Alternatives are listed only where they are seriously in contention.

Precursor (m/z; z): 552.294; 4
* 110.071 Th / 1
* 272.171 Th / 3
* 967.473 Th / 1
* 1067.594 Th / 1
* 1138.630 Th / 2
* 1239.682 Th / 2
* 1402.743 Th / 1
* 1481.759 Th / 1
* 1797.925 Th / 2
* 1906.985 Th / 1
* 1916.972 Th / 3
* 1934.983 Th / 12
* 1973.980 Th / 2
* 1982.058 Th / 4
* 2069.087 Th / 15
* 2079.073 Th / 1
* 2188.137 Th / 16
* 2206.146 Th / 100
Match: HSLRYFYTAVSRPGLGEPR (prob. 0.90)
Chemical formula: C100H152N30O27
Calculated monoisotopic mass: 2205.1443 Da
Explained intensity: 87%
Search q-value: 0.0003
Precursor neutral mass: 2205.147 Da
Ions assigned: {"110.071": "imm H", "272.171": "y(2)", "967.473": "b(7)", "1067.594": "y(10)", "1138.630": "y(11)", "1239.682": "y(12)", "1402.743": "y(13)", "1481.759": "b(12)", "1906.985": "a(17)", "1916.972": "b(17)-H2O", "1934.983": "b(17)", "1982.058": "y(17)", "2069.087": "y(18)", "2206.146": "precursor"}

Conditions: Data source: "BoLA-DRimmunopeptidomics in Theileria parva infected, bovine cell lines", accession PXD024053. This one is from Bos taurus. Cell lysis, BoLA-I depletion then BoLA-DR immunoaffinity capture (ILA-21), acid elution, RP-HPLC fractionation with odd/even pooling; nanoLC-MS/MS on PepMap C18, HCD top20 on Orbitrap Fusion Lumos or Q Exactive HF-X. Digestion: none; peptides measured without protease treatment.